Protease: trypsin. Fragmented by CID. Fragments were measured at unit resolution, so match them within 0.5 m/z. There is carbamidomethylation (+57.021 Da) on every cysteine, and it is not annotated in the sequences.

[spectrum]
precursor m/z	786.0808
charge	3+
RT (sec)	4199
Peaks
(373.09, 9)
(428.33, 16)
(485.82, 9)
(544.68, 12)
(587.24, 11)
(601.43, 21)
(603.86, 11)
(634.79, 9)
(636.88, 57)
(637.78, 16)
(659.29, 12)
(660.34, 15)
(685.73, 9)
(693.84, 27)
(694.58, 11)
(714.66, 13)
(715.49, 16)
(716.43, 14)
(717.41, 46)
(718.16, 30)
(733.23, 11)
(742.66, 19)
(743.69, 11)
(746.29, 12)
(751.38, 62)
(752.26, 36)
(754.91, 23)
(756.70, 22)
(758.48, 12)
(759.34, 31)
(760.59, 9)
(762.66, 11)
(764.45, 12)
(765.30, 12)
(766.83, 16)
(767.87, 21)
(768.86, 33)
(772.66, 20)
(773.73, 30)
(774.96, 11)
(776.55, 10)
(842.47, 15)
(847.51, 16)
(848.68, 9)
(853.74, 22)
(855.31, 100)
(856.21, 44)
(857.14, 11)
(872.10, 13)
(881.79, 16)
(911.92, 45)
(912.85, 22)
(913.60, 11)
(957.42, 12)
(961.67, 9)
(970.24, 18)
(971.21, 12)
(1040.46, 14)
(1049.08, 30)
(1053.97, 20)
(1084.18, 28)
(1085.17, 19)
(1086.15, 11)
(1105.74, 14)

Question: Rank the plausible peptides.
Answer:
  LHPGGPFDPLGLANDPDQAAILK, 0.99

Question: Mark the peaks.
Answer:
mz,ion
373.09,y_3 +ILK
855.31,y_8
970.24,y_9 +D
1084.18,y_10 +N
634.79,y_12^2 +LA
768.86,y_15^2 +PLG
544.68,b_11^2
601.43,b_12^2 +L
636.88,b_13^2 +A
693.84,b_14^2 +N
751.38,b_15^2 +D
1049.08,b_21^2
759.34,y_15-H2O^2
856.21,y_8 M+1
971.21,y_9 M+1
1085.17,y_10 M+1

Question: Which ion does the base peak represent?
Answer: m/z 855.31 corresponds to y_8, i.e. the last 8 residues (PDQAAILK), charge 1+.